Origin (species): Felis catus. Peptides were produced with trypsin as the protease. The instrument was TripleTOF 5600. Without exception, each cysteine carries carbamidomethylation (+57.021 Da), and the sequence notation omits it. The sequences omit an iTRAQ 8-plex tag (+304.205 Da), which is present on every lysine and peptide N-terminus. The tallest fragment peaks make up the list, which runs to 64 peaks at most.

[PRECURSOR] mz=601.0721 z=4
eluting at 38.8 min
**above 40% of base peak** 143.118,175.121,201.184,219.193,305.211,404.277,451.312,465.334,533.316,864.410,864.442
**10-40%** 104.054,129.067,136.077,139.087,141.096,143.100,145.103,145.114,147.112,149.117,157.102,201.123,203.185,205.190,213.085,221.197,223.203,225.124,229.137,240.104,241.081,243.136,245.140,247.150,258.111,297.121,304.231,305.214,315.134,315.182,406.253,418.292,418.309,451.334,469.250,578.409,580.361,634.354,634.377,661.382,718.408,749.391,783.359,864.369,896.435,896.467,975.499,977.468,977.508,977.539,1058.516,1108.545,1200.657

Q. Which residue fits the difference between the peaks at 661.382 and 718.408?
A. That is a gap of 57.026, so it matches glycine (G) (residue mass 57.021).

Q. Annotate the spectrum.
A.
451.312 → y1+ +K
580.361 → y2+ +E
404.277 → b1+ +V
533.316 → b2+ +E
661.382 → b3+ +Q
718.408 → b4+ +G
975.499 → b6+ +QE
1058.516 → b7-H2O+
305.211 → whole tag

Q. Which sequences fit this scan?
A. VEQGQETLQEFDLEK
Estimated probability: 99%
Other possibilities: none in contention

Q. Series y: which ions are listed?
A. y1 and y2.